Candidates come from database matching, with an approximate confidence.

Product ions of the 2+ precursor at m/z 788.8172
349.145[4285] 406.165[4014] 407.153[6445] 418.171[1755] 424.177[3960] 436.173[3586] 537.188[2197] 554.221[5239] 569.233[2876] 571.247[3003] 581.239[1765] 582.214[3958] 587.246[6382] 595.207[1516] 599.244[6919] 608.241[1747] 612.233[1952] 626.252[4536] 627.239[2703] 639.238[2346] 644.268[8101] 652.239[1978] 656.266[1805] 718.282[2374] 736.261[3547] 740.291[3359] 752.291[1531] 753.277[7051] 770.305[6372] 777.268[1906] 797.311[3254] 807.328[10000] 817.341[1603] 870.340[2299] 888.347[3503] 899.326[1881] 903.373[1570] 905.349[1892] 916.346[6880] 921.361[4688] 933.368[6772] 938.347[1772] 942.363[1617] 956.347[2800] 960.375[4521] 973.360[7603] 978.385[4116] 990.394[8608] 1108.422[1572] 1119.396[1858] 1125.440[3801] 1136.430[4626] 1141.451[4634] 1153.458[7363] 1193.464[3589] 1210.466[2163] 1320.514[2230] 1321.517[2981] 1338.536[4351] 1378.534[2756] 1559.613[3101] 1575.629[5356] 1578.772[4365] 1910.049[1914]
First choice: TGYNYGNYGYGQGY
Confidence: 99%
Elemental formula: C72H89N17O24; Mass error: -4.3 ppm; Explained intensity: 66%; Bond coverage: 9 of 13; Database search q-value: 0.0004
Peaks accounted for: y3-18 349.145, y4-18 406.165, y4-17 407.153, b4-18 418.171, y4 424.177, b4 436.173, a5 571.247, b5-18 581.239, b5-17 582.214, y5 587.246, b5 599.244, y6-17 627.239, b6-17 639.238, y6 644.268, b6 656.266, b7-18 752.291, b7-17 753.277, b7 770.305, y7 807.328, b8-17 916.346, y8 921.361, b8 933.368, b9-17 973.360, y9 978.385, b9 990.394, b10-17 1136.430, y10 1141.451, b10 1153.458, b11-17 1193.464, b11 1210.466, b12-18 1320.514, b12-17 1321.517, b12 1338.536, b13-17 1378.534

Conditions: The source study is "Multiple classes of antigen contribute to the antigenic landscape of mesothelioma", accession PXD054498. Species sampled: Homo sapiens. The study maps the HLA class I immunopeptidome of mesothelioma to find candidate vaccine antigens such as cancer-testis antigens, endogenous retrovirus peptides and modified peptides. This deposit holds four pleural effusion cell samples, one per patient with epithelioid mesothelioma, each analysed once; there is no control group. Experimental condition: material: pleural effusion cells; clinical group: epithelioid malignant pleural mesothelioma; extract: HLA class I peptides (W6/32 immunoprecipitation). The peptides were measured without protease digestion. Which instrument? Bruker Daltonics timsTOF series.